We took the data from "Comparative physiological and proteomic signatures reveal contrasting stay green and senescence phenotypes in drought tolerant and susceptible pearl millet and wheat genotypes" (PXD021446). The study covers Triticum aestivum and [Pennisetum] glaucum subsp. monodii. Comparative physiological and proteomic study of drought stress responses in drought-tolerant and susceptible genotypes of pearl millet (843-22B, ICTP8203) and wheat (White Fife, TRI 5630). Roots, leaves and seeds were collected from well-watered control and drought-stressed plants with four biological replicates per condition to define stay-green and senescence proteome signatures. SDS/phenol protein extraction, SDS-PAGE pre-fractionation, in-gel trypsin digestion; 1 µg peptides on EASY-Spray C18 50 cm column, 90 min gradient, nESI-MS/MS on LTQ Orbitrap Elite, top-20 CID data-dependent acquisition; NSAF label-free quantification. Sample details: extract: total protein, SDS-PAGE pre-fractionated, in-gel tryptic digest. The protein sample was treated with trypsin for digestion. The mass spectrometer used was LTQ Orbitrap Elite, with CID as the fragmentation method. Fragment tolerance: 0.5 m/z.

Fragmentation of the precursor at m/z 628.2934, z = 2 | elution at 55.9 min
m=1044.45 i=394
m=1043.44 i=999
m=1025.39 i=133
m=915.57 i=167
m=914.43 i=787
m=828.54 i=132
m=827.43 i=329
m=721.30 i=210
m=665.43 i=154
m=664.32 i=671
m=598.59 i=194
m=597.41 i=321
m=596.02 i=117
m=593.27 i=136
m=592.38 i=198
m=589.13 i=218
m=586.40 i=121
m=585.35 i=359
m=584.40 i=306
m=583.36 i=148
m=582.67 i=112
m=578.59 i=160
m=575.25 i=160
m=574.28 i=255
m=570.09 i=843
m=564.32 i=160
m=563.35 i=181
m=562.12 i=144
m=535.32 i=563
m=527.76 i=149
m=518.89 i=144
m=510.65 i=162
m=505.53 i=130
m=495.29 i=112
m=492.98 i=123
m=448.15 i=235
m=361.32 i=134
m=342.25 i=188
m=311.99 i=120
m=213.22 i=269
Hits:
1) VLESYESSEGR [very strong]
Chemical formula: C52H82N14O22; Theoretical neutral mass: 1254.5728 Da; Intensity explained: 54%; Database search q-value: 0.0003; Residues whose order the peaks leave open: V1-L2, E9-R11
Assigned peaks: 1043.44 y9 | 914.43 y8 | 664.32 y6 | 535.32 y5 | 1044.45 y9 M+1 | 827.43 y7 | 213.22 b2 | 574.28 b5-H2O | 448.15 y4 | 721.30 b6 | 592.38 b5 | 342.25 b3 | 915.57 y8 M+1 | 665.43 y6 M+1 | 361.32 y3 | 828.54 y7 M+1